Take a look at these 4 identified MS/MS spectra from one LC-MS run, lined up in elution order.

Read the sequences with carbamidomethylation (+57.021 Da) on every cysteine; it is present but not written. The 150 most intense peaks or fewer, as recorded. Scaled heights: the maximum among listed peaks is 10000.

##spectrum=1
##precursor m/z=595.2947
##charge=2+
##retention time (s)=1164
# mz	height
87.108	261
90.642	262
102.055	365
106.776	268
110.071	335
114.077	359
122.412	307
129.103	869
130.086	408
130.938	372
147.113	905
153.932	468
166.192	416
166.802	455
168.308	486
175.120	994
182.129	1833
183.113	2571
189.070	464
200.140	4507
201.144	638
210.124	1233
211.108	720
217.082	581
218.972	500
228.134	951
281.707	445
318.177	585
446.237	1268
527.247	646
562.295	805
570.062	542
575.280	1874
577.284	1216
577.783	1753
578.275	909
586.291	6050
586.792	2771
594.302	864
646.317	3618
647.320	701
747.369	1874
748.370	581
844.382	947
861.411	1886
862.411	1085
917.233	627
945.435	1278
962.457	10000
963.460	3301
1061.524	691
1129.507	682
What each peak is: 175.120 y1; 318.177 y2; 446.237 y3; 575.280 y4; 646.317 y5; 747.369 y6; 861.411 y7; 962.457 y8; 1061.524 y9; 228.134 b2; 844.382 y7-NH3; 945.435 y8-NH3; 210.124 b2-H2O; 211.108 b2-NH3; 527.247 b5-NH3; 200.140 a2; 586.291 parent-H2O++; 102.055 imm. E; 201.144 a2 13C; 586.792 parent-H2O++ 13C; 647.320 y5 13C; 748.370 y6 13C; 862.411 y7 13C; 963.460 y8 13C
Best match: QVTNTAEQE(+14.02)R
Estimated confidence: 0.90
Not ruled out: none close
Precursor error: +1.1 ppm
Bonds covered: 9 of 9
Observed mass: 1188.575 Da
Residues whose order the peaks leave open: none

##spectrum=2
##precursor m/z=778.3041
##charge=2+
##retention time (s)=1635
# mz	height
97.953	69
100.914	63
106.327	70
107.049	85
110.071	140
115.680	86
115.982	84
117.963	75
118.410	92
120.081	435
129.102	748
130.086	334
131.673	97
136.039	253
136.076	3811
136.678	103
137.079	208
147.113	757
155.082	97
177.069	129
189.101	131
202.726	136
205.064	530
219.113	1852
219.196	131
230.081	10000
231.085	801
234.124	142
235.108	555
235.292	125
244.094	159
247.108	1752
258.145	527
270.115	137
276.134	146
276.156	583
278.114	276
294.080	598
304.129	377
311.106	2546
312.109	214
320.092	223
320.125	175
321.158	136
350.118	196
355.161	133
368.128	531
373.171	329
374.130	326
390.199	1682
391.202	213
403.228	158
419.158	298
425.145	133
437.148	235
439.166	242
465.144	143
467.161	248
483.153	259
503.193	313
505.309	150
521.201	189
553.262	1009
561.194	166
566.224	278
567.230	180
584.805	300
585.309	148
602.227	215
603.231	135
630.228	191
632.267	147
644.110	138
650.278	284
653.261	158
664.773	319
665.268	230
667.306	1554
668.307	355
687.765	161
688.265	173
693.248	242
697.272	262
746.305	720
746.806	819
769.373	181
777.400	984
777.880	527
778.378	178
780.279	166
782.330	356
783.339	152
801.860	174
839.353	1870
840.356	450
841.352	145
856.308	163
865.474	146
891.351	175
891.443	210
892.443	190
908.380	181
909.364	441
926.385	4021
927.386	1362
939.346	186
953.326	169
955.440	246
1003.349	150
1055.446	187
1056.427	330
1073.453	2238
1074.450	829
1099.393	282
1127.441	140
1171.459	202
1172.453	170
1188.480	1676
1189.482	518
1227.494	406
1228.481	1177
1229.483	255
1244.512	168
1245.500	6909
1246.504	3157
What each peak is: 147.113 y1; 276.156 y2; 390.199 y3; 553.262 y4; 667.306 y5; 782.330 y6; 839.353 y7; 926.385 y8; 1073.453 y9; 1188.480 y10; 1245.500 y11; 311.106 b2; 368.128 b3; 483.153 b4; 630.228 b5; 1003.349 b9; 129.102 y1-H2O; 130.086 y1-NH3; 258.145 y2-H2O; 373.171 y3-NH3; 650.278 y5-NH3; 908.380 y8-H2O; 909.364 y8-NH3; 1055.446 y9-H2O; 1056.427 y9-NH3; 1171.459 y10-NH3; 1227.494 y11-H2O; 1228.481 y11-NH3; 687.765 y12-H2O++; 688.265 y12-NH3++; 247.108 b2-CH4SO; 304.129 b3-CH4SO; 350.118 b3-H2O; 419.158 b4-CH4SO; 465.144 b4-H2O; 566.224 b5-CH4SO; 653.261 b6-CH4SO; 939.346 b9-CH4SO; 602.227 a5; 746.305 parent-CH4SO++; 177.069 int M(+15.99)G-CO; 205.064 int M(+15.99)G; 235.108 int FS; 244.094 int NE; 278.114 int NY; 320.092 int M(+15.99)GN(+0.98); 320.125 int GN(+0.98)F; 374.130 int SGDN; 467.161 int M(+15.99)GN(+0.98)F; 521.201 int NYNE; 120.081 imm. F; 136.076 imm. Y; 137.079 imm. Y 13C; 312.109 b2 13C; 391.202 y3 13C; 567.230 b5-CH4SO 13C; 603.231 a5 13C; 668.307 y5 13C; 746.806 parent-CH4SO++ 13C; 783.339 y6 13C; 840.356 y7 13C; 841.352 y7 13C2; 927.386 y8 13C; 1074.450 y9 13C; 1172.453 y10-NH3 13C; 1189.482 y10 13C; 1229.483 y11-NH3 13C; 1246.504 y11 13C
Best match: YM(+15.99)GN(+0.98)FSGDNYNEK
Estimated confidence: 0.99
Not ruled out: none close
Precursor error: +0.2 ppm
Bonds covered: 11 of 12
Observed mass: 1554.594 Da
Residues whose order the peaks leave open: Y1-M2

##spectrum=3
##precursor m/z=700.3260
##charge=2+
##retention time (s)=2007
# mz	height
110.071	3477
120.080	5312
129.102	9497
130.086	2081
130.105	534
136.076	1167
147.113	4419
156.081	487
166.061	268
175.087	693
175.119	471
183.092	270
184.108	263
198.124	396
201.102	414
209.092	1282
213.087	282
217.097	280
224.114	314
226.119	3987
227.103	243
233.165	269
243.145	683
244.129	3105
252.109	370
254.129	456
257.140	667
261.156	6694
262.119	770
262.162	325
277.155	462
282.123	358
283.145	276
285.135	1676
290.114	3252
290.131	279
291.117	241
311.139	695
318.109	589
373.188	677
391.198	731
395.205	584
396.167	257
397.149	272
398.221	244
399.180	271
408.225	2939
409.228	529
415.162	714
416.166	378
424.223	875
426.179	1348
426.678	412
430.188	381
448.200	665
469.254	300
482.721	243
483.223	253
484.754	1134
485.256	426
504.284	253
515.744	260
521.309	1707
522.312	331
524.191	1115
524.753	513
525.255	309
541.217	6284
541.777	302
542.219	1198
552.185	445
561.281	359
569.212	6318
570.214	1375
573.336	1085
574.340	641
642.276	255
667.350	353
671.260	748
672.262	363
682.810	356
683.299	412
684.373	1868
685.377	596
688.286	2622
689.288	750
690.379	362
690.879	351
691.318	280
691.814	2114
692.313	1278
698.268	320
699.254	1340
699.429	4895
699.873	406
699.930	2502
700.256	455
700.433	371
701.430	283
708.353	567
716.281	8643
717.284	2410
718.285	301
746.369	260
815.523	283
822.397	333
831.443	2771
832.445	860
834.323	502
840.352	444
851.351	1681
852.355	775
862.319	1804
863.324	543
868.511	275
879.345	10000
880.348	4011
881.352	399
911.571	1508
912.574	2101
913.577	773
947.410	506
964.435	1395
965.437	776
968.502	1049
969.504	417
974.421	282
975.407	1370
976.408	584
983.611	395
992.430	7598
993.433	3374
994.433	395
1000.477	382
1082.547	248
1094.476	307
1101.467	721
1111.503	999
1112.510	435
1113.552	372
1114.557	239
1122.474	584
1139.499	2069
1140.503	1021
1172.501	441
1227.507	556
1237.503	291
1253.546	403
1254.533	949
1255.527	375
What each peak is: 147.113 y1; 261.156 y2; 408.225 y3; 521.309 y4; 684.373 y5; 831.443 y6; 968.502 y7; 484.754 y7++; 1082.547 y8; 541.777 y8++; 318.109 b3; 569.212 b5; 716.281 b6; 879.345 b7; 992.430 b8; 1139.499 b9; 1253.546 b10; 129.102 y1-H2O; 130.086 y1-NH3; 243.145 y2-H2O; 244.129 y2-NH3; 391.198 y3-NH3; 504.284 y4-NH3; 667.350 y5-NH3; 552.185 b5-NH3; 698.268 b6-H2O; 862.319 b7-NH3; 974.421 b8-H2O; 975.407 b8-NH3; 1122.474 b9-NH3; 290.114 a3; 541.217 a5; 688.286 a6; 851.351 a7; 964.435 a8; 1111.503 a9; 691.318 parent-H2O++; 691.814 parent-NH3++; 224.114 int NH-CO; 252.109 int NH; 257.140 int HF-CO; 262.119 int FN; 277.155 int YL; 283.145 int FY-CO; 285.135 int HF; 311.139 int FY; 399.180 int NHF; 424.223 int FYL; 448.200 int HFY; 561.281 int HFYL; 110.071 imm. H; 120.080 imm. F; 136.076 imm. Y; 130.105 y1-H2O 13C; 262.162 y2 13C; 291.117 a3 13C; 409.228 y3 13C; 485.256 y7++ 13C; 522.312 y4 13C; 542.219 a5 13C; 570.214 b5 13C; 685.377 y5 13C; 689.288 a6 13C; 692.313 parent-NH3++ 13C; 717.284 b6 13C; 718.285 b6 13C2; 832.445 y6 13C; 852.355 a7 13C; 863.324 b7-NH3 13C; 880.348 b7 13C; 881.352 b7 13C2; 965.437 a8 13C; 969.504 y7 13C; 976.408 b8-NH3 13C; 993.433 b8 13C; 994.433 b8 13C2; 1112.510 a9 13C; 1140.503 b9 13C
Best match: D(-18.01)GYNHFYLFNK
Estimated confidence: 0.85
Not ruled out: none close
Precursor error: +1.3 ppm
Bonds covered: 8 of 10
Observed mass: 1398.637 Da
Residues whose order the peaks leave open: D1-Y3

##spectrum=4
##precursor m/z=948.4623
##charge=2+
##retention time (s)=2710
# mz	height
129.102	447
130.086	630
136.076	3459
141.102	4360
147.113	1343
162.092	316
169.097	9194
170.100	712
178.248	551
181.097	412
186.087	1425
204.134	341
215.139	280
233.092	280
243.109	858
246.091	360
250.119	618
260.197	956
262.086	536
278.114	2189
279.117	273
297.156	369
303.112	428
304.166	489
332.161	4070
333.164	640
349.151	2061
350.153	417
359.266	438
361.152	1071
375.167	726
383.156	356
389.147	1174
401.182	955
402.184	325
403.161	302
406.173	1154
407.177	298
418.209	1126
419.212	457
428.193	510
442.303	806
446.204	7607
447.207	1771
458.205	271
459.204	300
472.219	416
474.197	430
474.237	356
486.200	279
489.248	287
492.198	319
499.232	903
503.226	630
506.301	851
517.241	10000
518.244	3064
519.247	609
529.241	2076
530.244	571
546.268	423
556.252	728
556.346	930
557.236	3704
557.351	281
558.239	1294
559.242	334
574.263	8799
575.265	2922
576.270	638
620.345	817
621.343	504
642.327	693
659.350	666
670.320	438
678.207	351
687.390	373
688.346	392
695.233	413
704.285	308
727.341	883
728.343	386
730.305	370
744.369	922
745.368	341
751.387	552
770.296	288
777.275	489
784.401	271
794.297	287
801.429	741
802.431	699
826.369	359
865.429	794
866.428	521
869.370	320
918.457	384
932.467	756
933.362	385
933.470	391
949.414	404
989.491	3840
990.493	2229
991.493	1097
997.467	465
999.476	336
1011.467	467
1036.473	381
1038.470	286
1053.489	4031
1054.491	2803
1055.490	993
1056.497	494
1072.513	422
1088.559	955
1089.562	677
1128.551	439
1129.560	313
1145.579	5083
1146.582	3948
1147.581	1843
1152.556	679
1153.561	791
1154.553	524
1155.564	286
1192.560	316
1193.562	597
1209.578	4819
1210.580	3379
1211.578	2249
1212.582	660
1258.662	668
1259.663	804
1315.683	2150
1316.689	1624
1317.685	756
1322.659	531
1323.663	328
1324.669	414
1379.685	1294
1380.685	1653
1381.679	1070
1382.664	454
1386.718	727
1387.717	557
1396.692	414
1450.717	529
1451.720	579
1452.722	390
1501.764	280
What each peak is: 147.113 y1; 260.197 y2; 359.266 y3; 506.301 y4; 620.345 y5; 751.387 y6; 865.429 y7; 1053.489 y9; 1152.556 y10; 1209.578 y11; 1322.659 y12; 1379.685 y13; 1450.717 y14; 169.097 b2; 332.161 b3; 446.204 b4; 517.241 b5; 574.263 b6; 744.369 b8; 129.102 y1-H2O; 130.086 y1-NH3; 442.303 y4-CH4SO; 556.346 y5-CH4SO; 687.390 y6-CH4SO; 801.429 y7-CH4SO; 932.467 y8-CH4SO; 989.491 y9-CH4SO; 1036.473 y9-NH3; 1088.559 y10-CH4SO; 1145.579 y11-CH4SO; 1192.560 y11-NH3; 1258.662 y12-CH4SO; 1315.683 y13-CH4SO; 1386.718 y14-CH4SO; 428.193 b4-H2O; 499.232 b5-H2O; 556.252 b6-H2O; 557.236 b6-NH3; 670.320 b7-NH3; 727.341 b8-NH3; 141.102 a2; 304.166 a3; 418.209 a4; 489.248 a5; 546.268 a6; 186.087 int NA; 243.109 int NAG; 246.091 int MN; 250.119 int YN-CO; 262.086 int NM(+15.99); 278.114 int YN; 303.112 int GMN; 349.151 int AYN; 361.152 int NM(+15.99)V; 402.184 int VGMN; 406.173 int YNAG; 474.237 int NM(+15.99)VI; 492.198 int MNM(+15.99)V; 136.076 imm. Y; 170.100 b2 13C; 279.117 int YN 13C; 333.164 b3 13C; 350.153 int AYN 13C; 407.177 int YNAG 13C; 419.212 a4 13C; 447.207 b4 13C; 518.244 b5 13C; 519.247 b5 13C2; 557.351 y5-CH4SO 13C; 558.239 b6-NH3 13C; 559.242 b6-NH3 13C2; 575.265 b6 13C; 576.270 b6 13C2; 621.343 y5 13C; 728.343 b8-NH3 13C; 745.368 b8 13C; 802.431 y7-CH4SO 13C; 866.428 y7 13C; 933.470 y8-CH4SO 13C; 990.493 y9-CH4SO 13C; 991.493 y9-CH4SO 13C2; 1054.491 y9 13C; 1055.490 y9 13C2; 1056.497 y9 13C3; 1089.562 y10-CH4SO 13C; 1146.582 y11-CH4SO 13C; 1147.581 y11-CH4SO 13C2; 1153.561 y10 13C; 1210.580 y11 13C; 1211.578 y11 13C2; 1212.582 y11 13C3; 1259.663 y12-CH4SO 13C; 1316.689 y13-CH4SO 13C; 1317.685 y13-CH4SO 13C2; 1323.663 y12 13C; 1324.669 y12 13C2; 1380.685 y13 13C; 1381.679 y13 13C2; 1387.717 y14-CH4SO 13C; 1451.720 y14 13C; 1452.722 y14 13C2
Best match: (+26.02)-AAYNAGIGVGMNMNM(+15.99)VIK
Estimated confidence: 0.85
Not ruled out: none close
Precursor error: -0.2 ppm
Bonds covered: 15 of 17
Observed mass: 1894.910 Da
Residues whose order the peaks leave open: A1-A2, G10-M11

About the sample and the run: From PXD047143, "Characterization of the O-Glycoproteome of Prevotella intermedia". Taxon: Prevotella intermedia ATCC 25611 = DSM 20706. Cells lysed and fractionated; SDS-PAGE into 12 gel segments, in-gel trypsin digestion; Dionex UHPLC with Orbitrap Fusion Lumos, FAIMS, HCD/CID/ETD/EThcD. Recorded for this sample: strain: ATCC 25611. Cleaved with trypsin. Data were collected on Orbitrap Fusion Lumos.